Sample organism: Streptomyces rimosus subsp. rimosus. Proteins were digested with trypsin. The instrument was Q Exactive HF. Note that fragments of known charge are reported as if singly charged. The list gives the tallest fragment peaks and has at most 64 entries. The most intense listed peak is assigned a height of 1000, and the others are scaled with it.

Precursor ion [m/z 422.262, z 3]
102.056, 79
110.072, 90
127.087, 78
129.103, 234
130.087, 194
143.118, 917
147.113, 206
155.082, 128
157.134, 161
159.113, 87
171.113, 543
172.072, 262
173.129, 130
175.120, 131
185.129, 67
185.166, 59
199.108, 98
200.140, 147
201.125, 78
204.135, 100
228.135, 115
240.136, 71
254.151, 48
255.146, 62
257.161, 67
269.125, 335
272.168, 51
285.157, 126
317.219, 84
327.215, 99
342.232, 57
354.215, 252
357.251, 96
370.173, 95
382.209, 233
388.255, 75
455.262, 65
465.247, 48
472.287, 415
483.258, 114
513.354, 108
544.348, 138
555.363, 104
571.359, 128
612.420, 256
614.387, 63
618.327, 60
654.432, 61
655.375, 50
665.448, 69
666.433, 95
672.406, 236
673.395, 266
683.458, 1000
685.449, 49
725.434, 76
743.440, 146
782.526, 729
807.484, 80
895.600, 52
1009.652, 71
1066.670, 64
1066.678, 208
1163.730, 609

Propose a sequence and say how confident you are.
TPGNIVAVRPLK
ID confidence: 0.99
Runners-up: -

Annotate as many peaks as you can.
internal PG-CO (127.087); y1-H2O (129.103); y1-NH3 (130.087); y1 (147.113); internal PG (155.082); a2 (171.113); internal GN (172.072); b2 (199.108); a3 (228.135); internal PGN (269.125); internal GNI (285.157); internal AVR (327.215); y6++ (342.232); y3 (357.251); b4 (370.173); internal PGNI (382.209); a5 (455.262); b5-H2O (465.247); b5 (483.258); y4 (513.354); y5 (612.420); y6-NH3 (666.433); y6 (683.458); y7 (782.526); y9 (1009.652); y10 (1066.670); y11 (1163.730)

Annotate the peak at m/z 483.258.
The m/z 483.258 peak is b5, meaning the first 5 residues (TPGNI), charge 1+.

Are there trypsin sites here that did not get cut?
No, none.